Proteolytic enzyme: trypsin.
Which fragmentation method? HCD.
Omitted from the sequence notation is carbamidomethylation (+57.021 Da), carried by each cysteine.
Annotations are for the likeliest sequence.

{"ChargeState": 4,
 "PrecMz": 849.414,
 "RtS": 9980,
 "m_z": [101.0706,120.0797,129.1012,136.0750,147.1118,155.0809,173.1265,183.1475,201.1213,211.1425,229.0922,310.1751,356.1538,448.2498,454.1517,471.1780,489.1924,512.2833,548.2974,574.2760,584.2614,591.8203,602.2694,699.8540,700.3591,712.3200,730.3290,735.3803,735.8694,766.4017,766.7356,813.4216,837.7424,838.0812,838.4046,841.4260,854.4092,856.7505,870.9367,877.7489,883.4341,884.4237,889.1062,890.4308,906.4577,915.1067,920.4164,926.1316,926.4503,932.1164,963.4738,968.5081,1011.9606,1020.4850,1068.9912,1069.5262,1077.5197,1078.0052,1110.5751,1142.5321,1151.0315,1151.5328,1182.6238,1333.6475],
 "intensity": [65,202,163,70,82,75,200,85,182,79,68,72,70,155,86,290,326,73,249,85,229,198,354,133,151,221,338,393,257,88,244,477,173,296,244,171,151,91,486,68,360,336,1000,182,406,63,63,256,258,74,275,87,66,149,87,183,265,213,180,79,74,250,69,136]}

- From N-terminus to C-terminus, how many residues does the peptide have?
  It contains 32 residues.

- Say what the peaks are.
  - y1, 147.1118
- y2, 310.1751
- y8, 968.5081
- y10, 1182.6238
- y10++, 591.8203
- y12++, 699.8540
- y13++, 735.3803
- y15++, 813.4216
- y16++, 870.9367
- y17++, 906.4577
- y18++, 963.4738
- y19++, 1020.4850
- y20++, 1077.5197
- y21++, 1151.0315
- y23+++, 837.7424
- y24+++, 856.7505
- y25+++, 889.1062
- b5, 489.1924
- b6, 602.2694
- b7, 730.3290
- b9, 884.4237
- y1-H2O, 129.1012
- y20-NH3++, 1068.9912
- y21-NH3++, 1142.5321
- b4-H2O, 356.1538
- b5-H2O, 471.1780
- b6-H2O, 584.2614
- b7-H2O, 712.3200
- a6, 574.2760
- internal PG, 155.0809
- internal SL-CO, 173.1265
- internal PL-CO, 183.1475
- internal SL, 201.1213
- internal PL, 211.1425
- internal NN, 229.0922
- internal PGPLF, 512.2833
- imm(Q), 101.0706
- imm(F), 120.0797
- imm(Y), 136.0750
- y12++ 13C, 700.3591
- y23+++ 13C, 838.0812

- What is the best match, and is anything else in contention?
  SGTQDIQPGPLFNNNADGVATDITSTRSLNYK (very strong, 99%)

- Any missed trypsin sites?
  Missed cleavages: 1; C-terminal to R27.

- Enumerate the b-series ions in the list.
  b5, b6, b7 and b9.

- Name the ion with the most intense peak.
  Identity of m/z 889.1062: y25+++ - the last 25 residues (PGPLFNNNADGVATDITSTRSLNYK), charge 3+.

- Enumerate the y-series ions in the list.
  y1, y2, y8, y10, y12, y13, y15, y16, y17, y18, y19, y20, y21, y23, y24 and y25.